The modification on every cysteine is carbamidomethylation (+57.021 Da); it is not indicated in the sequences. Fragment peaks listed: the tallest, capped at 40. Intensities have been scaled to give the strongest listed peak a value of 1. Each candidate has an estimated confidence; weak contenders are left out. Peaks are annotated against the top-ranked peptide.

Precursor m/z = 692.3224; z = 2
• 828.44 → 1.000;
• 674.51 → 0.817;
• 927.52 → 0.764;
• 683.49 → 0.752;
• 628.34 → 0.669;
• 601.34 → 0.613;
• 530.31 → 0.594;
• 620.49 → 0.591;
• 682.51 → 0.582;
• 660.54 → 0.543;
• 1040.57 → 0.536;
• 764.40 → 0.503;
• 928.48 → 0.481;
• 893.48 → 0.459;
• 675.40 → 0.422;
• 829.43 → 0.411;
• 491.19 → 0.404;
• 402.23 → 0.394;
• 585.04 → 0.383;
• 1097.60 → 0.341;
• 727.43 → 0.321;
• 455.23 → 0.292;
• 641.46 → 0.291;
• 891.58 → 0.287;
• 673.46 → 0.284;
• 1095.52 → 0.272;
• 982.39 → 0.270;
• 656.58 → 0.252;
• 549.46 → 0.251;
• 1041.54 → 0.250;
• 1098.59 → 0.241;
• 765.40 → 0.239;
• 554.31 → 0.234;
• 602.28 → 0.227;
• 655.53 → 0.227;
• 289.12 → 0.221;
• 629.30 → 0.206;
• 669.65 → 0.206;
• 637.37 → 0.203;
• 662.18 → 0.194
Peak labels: 289.12 (y2), 402.23 (y3), 530.31 (y4), 601.34 (y5), 764.40 (y6), 893.48 (y7), 1040.57 (y8), 628.34 (y11++), 491.19 (b6), 982.39 (b10), 1095.52 (b11), 683.49 (precursor-H2O++), 602.28 (y5 iso1), 765.40 (y6 iso1), 1041.54 (y8 iso1)
Suggested sequence: AGGSAM(ox)EYAQINR - firm
Molecular formula: C56H90N18O21S
Calculated mass: 1382.6249 Da
Cleavages seen: 8 of 12
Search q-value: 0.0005
Neutral mass: 1382.630 Da
Order taken from the database: A1-G2, G3-A5, N12-R13

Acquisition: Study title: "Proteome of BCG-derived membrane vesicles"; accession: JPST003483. Material from Mycobacterium tuberculosis variant bovis BCG was analysed. Recorded for this sample: strain: BCG; material: membrane vesicles; extract: SDS-PAGE in-gel tryptic digest. The proteins had been digested by trypsin. Measurements were performed with LTQ Orbitrap Velos Pro as the instrument. The fragment scans are low resolution (about ±0.5 m/z).